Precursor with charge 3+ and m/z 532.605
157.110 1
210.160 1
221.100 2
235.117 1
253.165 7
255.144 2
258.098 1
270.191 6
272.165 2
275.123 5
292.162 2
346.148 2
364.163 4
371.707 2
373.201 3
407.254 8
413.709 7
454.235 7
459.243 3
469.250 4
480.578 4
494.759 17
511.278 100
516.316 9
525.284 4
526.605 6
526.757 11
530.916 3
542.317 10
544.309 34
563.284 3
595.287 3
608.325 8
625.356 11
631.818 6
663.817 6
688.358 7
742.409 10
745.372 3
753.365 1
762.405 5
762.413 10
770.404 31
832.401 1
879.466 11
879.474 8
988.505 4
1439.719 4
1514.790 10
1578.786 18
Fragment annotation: 542.317 y5 | 413.709 y7++ | 526.757 y9++ | 595.287 y10++ | 663.817 y11++ | 270.191 b2 | 407.254 b3 | 544.309 b4 | 770.404 b6 | 454.235 b7++ | 157.110 y1-H2O | 255.144 y2-NH3 | 525.284 y5-NH3 | 625.356 y6-CH4SO | 762.413 y7-CH4SO | 988.505 y9-CH4SO | 494.759 y9-CH4SO++ | 563.284 y10-CH4SO++ | 631.818 y11-CH4SO++ | 253.165 b2-NH3 | 516.316 a4 | 742.409 a6 | 511.278 p-CH4SO+++ | 526.605 p-H2O+++ | 364.163 internal-HPE
Shortlist:
1. IRHHPEHM[Oxidation]GGRPR 90%
Elemental formula: C66H106N28O17S
Calculated monoisotopic mass: 1594.8011 Da
Explained intensity: 74%
Order not fixed by the main ion series: I1-R2, P5-E6, G9-R13

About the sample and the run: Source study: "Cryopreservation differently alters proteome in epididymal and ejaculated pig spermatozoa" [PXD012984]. Sampled organism(s): Sus scrofa domesticus. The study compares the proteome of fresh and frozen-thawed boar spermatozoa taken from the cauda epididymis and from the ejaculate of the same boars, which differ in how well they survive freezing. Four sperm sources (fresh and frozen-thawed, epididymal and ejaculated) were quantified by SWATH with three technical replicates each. Experimental condition: material: spermatozoa. Digestion was done with trypsin. The mass spectrometer was TripleTOF 5600.